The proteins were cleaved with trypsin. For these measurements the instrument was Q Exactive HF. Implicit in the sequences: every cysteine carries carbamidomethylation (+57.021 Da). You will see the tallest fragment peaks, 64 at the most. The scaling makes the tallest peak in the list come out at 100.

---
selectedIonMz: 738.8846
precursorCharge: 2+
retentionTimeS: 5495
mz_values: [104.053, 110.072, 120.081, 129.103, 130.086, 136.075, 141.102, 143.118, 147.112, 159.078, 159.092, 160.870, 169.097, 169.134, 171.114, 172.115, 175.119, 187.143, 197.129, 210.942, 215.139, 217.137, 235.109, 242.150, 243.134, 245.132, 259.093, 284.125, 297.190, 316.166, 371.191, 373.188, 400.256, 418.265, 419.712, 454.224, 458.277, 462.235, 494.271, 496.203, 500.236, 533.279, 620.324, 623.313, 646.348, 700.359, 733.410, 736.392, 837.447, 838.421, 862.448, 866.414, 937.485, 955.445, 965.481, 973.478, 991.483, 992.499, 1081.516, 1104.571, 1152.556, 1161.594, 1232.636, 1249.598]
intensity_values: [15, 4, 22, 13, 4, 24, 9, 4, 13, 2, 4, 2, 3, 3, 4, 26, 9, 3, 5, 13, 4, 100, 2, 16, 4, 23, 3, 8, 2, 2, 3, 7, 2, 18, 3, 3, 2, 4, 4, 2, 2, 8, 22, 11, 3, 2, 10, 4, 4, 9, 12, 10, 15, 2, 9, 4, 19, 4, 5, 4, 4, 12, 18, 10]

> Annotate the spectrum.
- 147.112: y1 +K
- 620.324: y6
- 733.410: y7 +I
- 862.448: y8 +E
- 991.483: y9 +E
- 1104.571: y10 +L
- 1161.594: y11 +G
- 1232.636: y12 +A
- 245.132: b2 +MI
- 316.166: b3 +A
- 373.188: b4 +G
- 129.103: y1-H2O
- 130.086: y1-NH3
- 973.478: y9-H2O
- 217.137: a2
- 143.118: int GL-CO
- 171.114: int GL
- 215.139: int LE-CO
- 242.150: int IAG
- 243.134: int LE
- 259.093: int EE
- 371.191: int AGLE
- 104.053: Imm-M

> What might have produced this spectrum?
MIAGLEEISSGELK - 99%

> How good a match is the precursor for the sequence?
Error in ppm: +0.3 (calculated m/z 738.8843).

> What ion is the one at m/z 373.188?
Ion b4 is the peak at m/z 373.188: the first 4 residues (MIAG), charge 1+.

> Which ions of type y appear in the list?
y1, y6, y7, y8, y9, y10, y11 and y12.

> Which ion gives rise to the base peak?
Ion a2 is the peak at m/z 217.137: the first 2 residues (MI), charge 1+, minus CO.